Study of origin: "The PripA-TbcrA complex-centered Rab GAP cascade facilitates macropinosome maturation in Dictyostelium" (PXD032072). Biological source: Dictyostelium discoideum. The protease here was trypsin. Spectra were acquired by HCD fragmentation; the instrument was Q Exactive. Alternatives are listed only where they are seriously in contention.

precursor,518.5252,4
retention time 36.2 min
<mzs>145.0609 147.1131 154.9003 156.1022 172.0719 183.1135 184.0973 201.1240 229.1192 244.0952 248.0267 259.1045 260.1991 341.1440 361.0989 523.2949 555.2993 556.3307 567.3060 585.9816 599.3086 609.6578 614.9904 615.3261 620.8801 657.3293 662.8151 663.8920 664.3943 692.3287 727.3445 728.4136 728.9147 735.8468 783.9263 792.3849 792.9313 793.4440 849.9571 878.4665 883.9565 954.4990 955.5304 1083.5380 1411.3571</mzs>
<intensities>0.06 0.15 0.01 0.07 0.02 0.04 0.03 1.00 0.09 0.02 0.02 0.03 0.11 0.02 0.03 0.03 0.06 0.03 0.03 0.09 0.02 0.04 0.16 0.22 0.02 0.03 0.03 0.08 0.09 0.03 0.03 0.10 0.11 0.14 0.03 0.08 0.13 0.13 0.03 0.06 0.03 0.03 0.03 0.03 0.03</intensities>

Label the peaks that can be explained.
- 145.0609: internal SG
- 147.1131: y(1)
- 172.0719: internal GN
- 201.1240: a(2)
- 229.1192: b(2)
- 244.0952: internal NE
- 259.1045: internal SGN
- 260.1991: y(2)
- 341.1440: internal PEN
- 556.3307: y(9)^2+
- 585.9816: y(15)^3+
- 614.9904: y(16)^3+
- 615.3261: y(16)^3+ isotope
- 662.8151: b(12)-H2O^2+
- 663.8920: y(11)^2+
- 664.3943: y(11)^2+ isotope
- 728.4136: y(12)^2+
- 728.9147: y(12)^2+ isotope
- 783.9263: y(13)-H2O^2+
- 792.9313: y(13)^2+
- 849.9571: y(14)^2+
- 878.4665: y(15)^2+

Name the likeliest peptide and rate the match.
DLSGNEESKRPENLEILK (almost certain)

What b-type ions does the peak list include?
b2.

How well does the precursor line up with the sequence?
The m/z calculates to 518.5221, so the error is +6.0 ppm.

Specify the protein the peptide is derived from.
PH domain-containing protein DDB_G0275795 (DDB_G0275795, Q1ZXL0), residues 46 to 63.

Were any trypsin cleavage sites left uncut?
The number of missed sites is 1: after K9.